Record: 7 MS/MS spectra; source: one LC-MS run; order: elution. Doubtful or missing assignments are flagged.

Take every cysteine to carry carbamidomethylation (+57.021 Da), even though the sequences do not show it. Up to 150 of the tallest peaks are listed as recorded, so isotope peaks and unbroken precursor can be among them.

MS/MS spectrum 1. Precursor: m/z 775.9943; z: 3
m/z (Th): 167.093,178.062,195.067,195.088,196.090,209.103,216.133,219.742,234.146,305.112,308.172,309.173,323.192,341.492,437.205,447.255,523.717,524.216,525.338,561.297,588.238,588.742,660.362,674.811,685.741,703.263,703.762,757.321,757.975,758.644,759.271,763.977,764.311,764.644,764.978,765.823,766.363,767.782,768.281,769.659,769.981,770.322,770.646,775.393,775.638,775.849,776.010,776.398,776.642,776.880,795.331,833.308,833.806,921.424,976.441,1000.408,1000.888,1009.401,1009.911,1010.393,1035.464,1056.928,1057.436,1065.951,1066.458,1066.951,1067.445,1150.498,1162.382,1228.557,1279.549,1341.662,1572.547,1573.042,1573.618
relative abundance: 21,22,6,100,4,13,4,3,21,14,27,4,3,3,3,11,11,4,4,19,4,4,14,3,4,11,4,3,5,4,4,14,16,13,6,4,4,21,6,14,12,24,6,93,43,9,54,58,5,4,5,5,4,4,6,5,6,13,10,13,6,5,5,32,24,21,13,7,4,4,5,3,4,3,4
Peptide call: GHLEENDHNEDDEMVNGGVSK picked at isotope +1, very high
Molecular formula: C92H141N29O40S
Theoretical neutral mass: 2323.9611 Da
Matched intensity: 53%
Cleavages seen: 13 of 20
Marked peaks: y2 234.146, y5 447.255, y6 561.297, y7 660.362, y10 1035.464, y11 1150.498, y12 1279.549, y14++ 765.823, y18++ 1009.401, y19++ 1065.951, b2 195.088, b3 308.172, b4 437.205, b7 795.331, b9++ 523.717, b10++ 588.238, b12++ 703.263, b13++ 767.782, b14++ 833.308, y2-H2O 216.133, y14-NH3++ 757.321, y18-H2O++ 1000.408, y18-NH3++ 1000.888, y19-H2O++ 1056.928, b13-NH3++ 759.271, a2 167.093, parent-H2O+++ 769.659, parent-NH3+++ 769.981, b2 isotope 196.090, b3 isotope 309.173, b9++ isotope 524.216, b10++ isotope 588.742, b12++ isotope 703.762, b13++ isotope 768.281, parent-NH3+++ isotope 770.322, b14++ isotope 833.806, y18++ isotope 1009.911, y19-H2O++ isotope 1057.436, y19++ isotope 1066.458, y19++ 2nd isotope 1066.951, y19++ 3rd isotope 1067.445

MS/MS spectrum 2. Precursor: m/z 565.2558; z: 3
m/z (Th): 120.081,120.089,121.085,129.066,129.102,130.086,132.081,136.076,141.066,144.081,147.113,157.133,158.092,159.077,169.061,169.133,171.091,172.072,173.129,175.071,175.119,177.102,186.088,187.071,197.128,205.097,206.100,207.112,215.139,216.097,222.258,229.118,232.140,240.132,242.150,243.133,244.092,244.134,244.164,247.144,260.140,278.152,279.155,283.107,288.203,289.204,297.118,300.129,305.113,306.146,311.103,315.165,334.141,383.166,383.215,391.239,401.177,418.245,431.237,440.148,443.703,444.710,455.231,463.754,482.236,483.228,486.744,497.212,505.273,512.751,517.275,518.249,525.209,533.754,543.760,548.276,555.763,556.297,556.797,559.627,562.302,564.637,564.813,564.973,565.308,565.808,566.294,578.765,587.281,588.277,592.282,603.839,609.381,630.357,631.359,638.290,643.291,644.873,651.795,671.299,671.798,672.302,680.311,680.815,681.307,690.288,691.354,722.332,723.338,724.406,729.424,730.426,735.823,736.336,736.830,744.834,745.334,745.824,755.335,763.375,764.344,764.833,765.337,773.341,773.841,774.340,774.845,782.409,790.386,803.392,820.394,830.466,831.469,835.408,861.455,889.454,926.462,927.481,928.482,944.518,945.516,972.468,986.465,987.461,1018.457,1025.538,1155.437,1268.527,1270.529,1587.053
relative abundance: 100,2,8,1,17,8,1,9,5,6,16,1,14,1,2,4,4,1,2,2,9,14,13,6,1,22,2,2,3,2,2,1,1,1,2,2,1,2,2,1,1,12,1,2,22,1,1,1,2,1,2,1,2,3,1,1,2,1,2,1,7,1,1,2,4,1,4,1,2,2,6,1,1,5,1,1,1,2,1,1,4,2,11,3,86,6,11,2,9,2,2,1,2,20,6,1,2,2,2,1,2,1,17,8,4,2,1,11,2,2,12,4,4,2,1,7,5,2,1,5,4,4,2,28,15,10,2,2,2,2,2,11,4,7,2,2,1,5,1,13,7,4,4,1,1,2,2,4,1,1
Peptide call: FGEGESNHICGNIMK picked at isotope +1, very high
Molecular formula: C70H109N21O24S2
Theoretical neutral mass: 1691.7396 Da
Matched intensity: 46%
Cleavages seen: 14 of 14
Marked peaks: y1 147.113, y2 278.152, y3 391.239, y4 505.273, y5 562.302, y6 722.332, y7 835.408, y8 972.468, y8++ 486.744, y9++ 543.760, y10++ 587.281, y11++ 651.795, y12++ 680.311, y13++ 744.834, y14++ 773.341, b2 205.097, b3 334.141, y1-H2O 129.102, y1-NH3 130.086, y10-NH3++ 578.765, y11-NH3++ 643.291, y12-H2O++ 671.299, y12-NH3++ 671.798, y13-H2O++ 735.823, y14-H2O++ 764.344, b14-H2O++ 764.833, a2 177.102, a3 306.146, GE-CO internal 159.077, GE-H2O internal 169.061, GN internal 172.072, GE internal 187.071, GEG internal 244.092, immonium F 120.081, immonium F isotope 121.085, b2 isotope 206.100, y2 isotope 279.155, y12-NH3++ isotope 672.302, y12++ isotope 680.815, y6 isotope 723.338, y13++ isotope 745.334, b14-H2O++ isotope 765.337, y14++ isotope 773.841, y14++ 2nd isotope 774.340, y14++ 3rd isotope 774.845

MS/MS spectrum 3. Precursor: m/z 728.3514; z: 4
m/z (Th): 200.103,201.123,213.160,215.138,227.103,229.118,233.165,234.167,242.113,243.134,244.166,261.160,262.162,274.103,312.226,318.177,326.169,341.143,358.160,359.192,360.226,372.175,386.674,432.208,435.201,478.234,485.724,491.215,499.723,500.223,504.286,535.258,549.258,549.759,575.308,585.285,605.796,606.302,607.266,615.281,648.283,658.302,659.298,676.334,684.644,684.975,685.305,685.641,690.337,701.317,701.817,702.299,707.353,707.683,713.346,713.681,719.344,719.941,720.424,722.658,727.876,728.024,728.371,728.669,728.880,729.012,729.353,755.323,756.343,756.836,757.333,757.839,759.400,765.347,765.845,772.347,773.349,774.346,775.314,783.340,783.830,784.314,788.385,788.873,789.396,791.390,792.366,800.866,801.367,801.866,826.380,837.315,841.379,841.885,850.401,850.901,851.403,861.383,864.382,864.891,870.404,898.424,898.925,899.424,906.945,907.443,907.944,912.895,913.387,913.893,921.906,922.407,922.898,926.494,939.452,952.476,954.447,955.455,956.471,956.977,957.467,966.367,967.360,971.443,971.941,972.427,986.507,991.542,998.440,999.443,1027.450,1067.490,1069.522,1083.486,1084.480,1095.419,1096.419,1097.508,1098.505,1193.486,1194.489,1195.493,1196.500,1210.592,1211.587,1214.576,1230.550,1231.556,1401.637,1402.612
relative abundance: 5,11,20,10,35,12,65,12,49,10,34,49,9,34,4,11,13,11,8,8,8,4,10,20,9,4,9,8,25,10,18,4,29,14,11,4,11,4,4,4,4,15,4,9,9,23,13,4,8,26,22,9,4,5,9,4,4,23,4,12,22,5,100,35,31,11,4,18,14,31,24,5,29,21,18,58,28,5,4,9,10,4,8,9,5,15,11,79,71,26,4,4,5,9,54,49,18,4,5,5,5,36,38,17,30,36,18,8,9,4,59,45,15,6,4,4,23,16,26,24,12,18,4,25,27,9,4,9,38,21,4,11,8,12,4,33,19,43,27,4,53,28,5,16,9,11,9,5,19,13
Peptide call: KTSDPENPEVIVAQGNFEYTDKEGNK picked at isotope +1, very high
Molecular formula: C125H193N33O47
Theoretical neutral mass: 2908.3727 Da
Matched intensity: 55%
Cleavages seen: 18 of 25
Marked peaks: y2 261.160, y3 318.177, y5 575.308, y6 690.337, y7 791.390, y8 954.447, y9 1083.486, y10 1230.550, y12 1401.637, y12++ 701.317, y13++ 765.347, y14++ 800.866, y15++ 850.401, y16++ 906.945, y17++ 956.471, y19++ 1069.522, y19+++ 713.346, b4 432.208, b6 658.302, b7 772.347, b7++ 386.674, b8++ 435.201, b9 998.440, b9++ 499.723, b10 1097.508, b10++ 549.258, b11 1210.592, b11++ 605.796, y10-NH3++ 607.266, y13-H2O++ 756.343, y13-NH3++ 756.836, y14-NH3++ 792.366, y15-H2O++ 841.379, y15-NH3++ 841.885, y16-NH3++ 898.424, b7-NH3 755.323, b9-NH3++ 491.215, AQ internal 200.103, EV-CO internal 201.123, VI internal 213.160, PE internal 227.103, EV internal 229.118, VIV internal 312.226, PEV internal 326.169, PEN internal 341.143, y2 isotope 262.162, b9++ isotope 500.223, b10++ isotope 549.759, b11++ isotope 606.302, y12++ isotope 701.817, y19+++ isotope 713.681, y13-NH3++ isotope 757.333, y13-NH3++ 2nd isotope 757.839, y13++ isotope 765.845, b7 isotope 773.349, b7 2nd isotope 774.346, y14++ isotope 801.367, y14++ 2nd isotope 801.866, y15++ isotope 850.901, y15++ 2nd isotope 851.403, y16-NH3++ isotope 898.925, y16-NH3++ 2nd isotope 899.424, y16++ isotope 907.443, y16++ 2nd isotope 907.944, y8 isotope 955.455, y17++ isotope 956.977, b9 isotope 999.443, b10 isotope 1098.505, b11 isotope 1211.587, y10 isotope 1231.556

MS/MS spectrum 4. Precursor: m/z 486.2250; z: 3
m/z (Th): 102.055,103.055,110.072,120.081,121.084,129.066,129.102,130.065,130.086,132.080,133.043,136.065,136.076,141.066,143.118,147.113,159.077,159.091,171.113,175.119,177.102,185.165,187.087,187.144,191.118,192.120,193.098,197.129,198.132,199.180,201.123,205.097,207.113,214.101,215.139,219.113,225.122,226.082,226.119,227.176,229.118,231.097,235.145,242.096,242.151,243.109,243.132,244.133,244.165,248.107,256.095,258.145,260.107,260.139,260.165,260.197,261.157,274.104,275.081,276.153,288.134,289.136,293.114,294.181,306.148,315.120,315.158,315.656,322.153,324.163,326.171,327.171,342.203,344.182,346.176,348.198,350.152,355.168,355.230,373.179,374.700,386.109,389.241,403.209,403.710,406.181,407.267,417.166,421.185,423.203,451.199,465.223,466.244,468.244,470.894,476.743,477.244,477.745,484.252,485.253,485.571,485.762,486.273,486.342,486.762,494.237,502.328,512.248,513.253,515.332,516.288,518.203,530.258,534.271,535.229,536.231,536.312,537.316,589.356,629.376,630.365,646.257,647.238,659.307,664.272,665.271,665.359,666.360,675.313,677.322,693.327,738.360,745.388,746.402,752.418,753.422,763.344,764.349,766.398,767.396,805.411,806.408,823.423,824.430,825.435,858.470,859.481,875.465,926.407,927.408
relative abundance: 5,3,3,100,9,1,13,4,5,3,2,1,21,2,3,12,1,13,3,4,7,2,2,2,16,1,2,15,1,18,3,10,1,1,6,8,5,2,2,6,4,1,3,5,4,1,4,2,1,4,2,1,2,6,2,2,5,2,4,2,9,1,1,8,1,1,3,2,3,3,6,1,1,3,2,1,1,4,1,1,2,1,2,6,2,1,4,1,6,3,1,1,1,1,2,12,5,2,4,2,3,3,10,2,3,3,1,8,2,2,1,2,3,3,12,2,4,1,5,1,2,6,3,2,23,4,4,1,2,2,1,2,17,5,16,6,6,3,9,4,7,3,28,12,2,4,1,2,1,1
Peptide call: ELTWYVENCNK picked at isotope +1, very high
Molecular formula: C64H94N16O21S
Theoretical neutral mass: 1454.6500 Da
Matched intensity: 26%
Cleavages seen: 9 of 10
Marked peaks: y1 147.113, y2 261.157, y3 421.185, y4 535.229, y5 664.272, y6 763.344, y7 926.407, b2 243.132, b3 344.182, b4 530.258, b5 693.327, y1-H2O 129.102, y1-NH3 130.086, y2-NH3 244.133, y4-NH3 518.203, y5-H2O 646.257, y5-NH3 647.238, b2-H2O 225.122, b3-H2O 326.171, b4-H2O 512.248, b5-H2O 675.313, a1 102.055, a2 215.139, TWY internal 451.199, immonium C(cam) 133.043, immonium Y 136.076, immonium W 159.091, b3-H2O isotope 327.171, b4-H2O isotope 513.253, y4 isotope 536.231, y5 isotope 665.271, y6 isotope 764.349, y7 isotope 927.408

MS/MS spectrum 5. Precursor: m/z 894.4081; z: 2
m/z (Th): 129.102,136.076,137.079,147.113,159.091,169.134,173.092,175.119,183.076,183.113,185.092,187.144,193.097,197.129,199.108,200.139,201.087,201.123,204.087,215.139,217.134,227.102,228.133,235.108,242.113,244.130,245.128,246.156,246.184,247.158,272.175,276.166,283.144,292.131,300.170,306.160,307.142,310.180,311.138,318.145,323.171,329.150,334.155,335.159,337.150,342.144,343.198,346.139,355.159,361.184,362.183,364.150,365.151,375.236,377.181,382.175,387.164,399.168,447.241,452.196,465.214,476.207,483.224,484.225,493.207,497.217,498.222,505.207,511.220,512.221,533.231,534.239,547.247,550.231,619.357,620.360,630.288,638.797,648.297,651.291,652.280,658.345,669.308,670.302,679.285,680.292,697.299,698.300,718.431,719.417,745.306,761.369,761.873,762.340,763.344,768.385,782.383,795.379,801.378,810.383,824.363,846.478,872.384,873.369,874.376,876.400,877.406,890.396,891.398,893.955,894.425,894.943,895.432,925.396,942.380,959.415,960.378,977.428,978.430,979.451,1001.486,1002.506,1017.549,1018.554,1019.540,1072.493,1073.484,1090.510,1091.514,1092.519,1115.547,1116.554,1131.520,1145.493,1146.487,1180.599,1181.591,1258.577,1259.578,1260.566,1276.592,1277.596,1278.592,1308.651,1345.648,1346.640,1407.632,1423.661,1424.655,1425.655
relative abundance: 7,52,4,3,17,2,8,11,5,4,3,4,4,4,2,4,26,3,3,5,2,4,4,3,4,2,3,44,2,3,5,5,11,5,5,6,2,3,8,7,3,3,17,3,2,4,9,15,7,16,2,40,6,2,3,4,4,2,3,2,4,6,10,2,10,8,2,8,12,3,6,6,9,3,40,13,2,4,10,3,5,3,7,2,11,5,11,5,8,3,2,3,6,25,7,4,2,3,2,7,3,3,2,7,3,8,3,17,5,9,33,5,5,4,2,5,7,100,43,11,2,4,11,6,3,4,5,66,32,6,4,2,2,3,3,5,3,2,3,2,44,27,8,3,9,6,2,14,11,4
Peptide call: EAYFWLSQNTADDAR picked at isotope +1, very high
Molecular formula: C79H111N21O27
Theoretical neutral mass: 1785.7958 Da
Matched intensity: 68%
Cleavages seen: 13 of 14
Marked peaks: y1 175.119, y2 246.156, y3 361.184, y4 476.207, y5 547.247, y6 648.297, y7 762.340, y8 890.396, y9 977.428, y10 1090.510, y11 1276.592, y11++ 638.797, y12 1423.661, b2 201.087, b3 364.150, b4 511.220, b5 697.299, b6 810.383, y6-H2O 630.288, y7-NH3 745.306, y8-H2O 872.384, y8-NH3 873.369, y9-H2O 959.415, y10-H2O 1072.493, y10-NH3 1073.484, y11-H2O 1258.577, b2-H2O 183.076, b3-H2O 346.139, b4-H2O 493.207, b5-H2O 679.285, a2 173.092, a4 483.224, a5 669.308, a6 782.383, LS-H2O internal 183.113, LS internal 201.123, AY internal 235.108, WL-CO internal 272.175, YF-CO internal 283.144, WL internal 300.170, FW-CO internal 306.160, YF internal 311.138, FW internal 334.155, AYF internal 382.175, FWL internal 447.241, YFW internal 497.217, immonium Y 136.076, immonium W 159.091, immonium Y isotope 137.079, y2 isotope 247.158, FW internal isotope 335.159, b3 isotope 365.151, a4 isotope 484.225, YFW internal isotope 498.222, b4 isotope 512.221, b5-H2O isotope 680.292, b5 isotope 698.300, y7 isotope 763.344, y8-NH3 isotope 874.376, y8 isotope 891.398, y9 isotope 978.430, y10 isotope 1091.514, y10 2nd isotope 1092.519, y11-H2O isotope 1259.578, y11 isotope 1277.596, y11 2nd isotope 1278.592, y12 isotope 1424.655, y12 2nd isotope 1425.655

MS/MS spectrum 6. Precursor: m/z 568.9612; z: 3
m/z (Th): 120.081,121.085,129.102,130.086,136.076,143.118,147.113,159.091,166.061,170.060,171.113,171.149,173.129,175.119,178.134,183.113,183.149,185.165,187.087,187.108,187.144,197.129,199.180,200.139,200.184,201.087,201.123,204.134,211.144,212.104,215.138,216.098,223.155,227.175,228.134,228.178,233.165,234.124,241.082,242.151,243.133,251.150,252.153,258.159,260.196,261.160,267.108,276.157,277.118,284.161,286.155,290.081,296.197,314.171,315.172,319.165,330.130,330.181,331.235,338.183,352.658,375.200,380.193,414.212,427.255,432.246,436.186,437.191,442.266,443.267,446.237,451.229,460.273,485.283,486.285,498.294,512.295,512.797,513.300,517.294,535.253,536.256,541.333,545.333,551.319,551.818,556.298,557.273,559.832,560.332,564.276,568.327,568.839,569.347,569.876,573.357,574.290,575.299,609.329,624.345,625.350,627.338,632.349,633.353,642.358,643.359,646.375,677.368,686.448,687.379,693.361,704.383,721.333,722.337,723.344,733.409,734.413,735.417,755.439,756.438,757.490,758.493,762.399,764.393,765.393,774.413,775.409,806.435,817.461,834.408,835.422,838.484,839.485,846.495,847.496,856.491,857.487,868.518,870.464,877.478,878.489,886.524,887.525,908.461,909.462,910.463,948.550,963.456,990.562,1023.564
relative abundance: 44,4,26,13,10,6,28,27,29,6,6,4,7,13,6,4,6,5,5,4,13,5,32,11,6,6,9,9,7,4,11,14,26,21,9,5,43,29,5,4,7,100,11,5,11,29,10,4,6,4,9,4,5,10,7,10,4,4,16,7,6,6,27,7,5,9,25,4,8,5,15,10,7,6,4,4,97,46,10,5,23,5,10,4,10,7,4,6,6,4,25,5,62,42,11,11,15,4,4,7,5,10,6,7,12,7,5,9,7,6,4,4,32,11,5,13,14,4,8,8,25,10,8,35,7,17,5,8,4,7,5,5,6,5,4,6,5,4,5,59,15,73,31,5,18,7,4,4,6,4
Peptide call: LISQVAEEIWVCEK picked at isotope +1, very high
Molecular formula: C76H122N18O24S
Theoretical neutral mass: 1702.8600 Da
Matched intensity: 16%
Cleavages seen: 10 of 13
Marked peaks: y1 147.113, y2 276.157, y3 436.186, y4 535.253, y5 721.333, y6 834.408, y7 963.456, b2 227.175, b4 442.266, b5 541.333, b8 870.464, y1-H2O 129.102, y1-NH3 130.086, y5-NH3++ 352.658, b3-H2O 296.197, a2 199.180, immonium W 159.091, a2 isotope 200.184, b2 isotope 228.178, y3 isotope 437.191, y4 isotope 536.256, y5 isotope 722.337, y5 2nd isotope 723.344

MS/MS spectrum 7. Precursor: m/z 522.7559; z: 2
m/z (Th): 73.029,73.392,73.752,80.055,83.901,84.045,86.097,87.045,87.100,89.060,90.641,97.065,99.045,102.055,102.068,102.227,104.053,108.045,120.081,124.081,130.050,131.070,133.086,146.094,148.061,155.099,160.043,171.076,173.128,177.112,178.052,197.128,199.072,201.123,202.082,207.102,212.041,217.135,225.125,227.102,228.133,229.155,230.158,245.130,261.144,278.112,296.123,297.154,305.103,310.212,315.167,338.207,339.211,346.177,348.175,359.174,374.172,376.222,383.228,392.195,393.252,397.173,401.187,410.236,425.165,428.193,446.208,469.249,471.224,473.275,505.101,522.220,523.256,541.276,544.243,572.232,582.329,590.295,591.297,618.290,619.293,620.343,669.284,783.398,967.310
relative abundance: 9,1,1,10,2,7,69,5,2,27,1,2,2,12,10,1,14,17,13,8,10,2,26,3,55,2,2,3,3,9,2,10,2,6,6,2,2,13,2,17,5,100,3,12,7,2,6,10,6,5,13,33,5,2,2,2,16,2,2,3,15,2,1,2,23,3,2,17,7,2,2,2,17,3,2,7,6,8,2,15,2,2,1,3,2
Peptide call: ES[-18.0106]PEFPFPL, low; else E[-18.0106]SPEFPFPL, very low; else ESPE[-18.0106]FPFPL, very low
Marked peaks, taking the likeliest candidate: y2 229.155, y3 376.222, y4 473.275, y5 620.343, b2 199.072, b3 296.123, b4 425.165, b5 572.232, b6 669.284, b3-H2O 278.112, a1 102.055, a2 171.076, a4 397.173, PEF internal 374.172, FPF internal 392.195, PEFP internal 471.224, PEFPF internal 618.290, immonium E-H2O 84.045, immonium L/I 86.097, immonium F 120.081, immonium L/I isotope 87.100, y2 isotope 230.158, PEFPF internal isotope 619.293

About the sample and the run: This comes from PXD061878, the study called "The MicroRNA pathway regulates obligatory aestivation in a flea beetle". In terms of species, the sample is from Psylliodes chrysocephalus. Sample conditions: material: whole body, adult females (pool of 4). The enzyme used for digestion was trypsin. For these measurements the instrument was Q Exactive and fragmentation was done by HCD.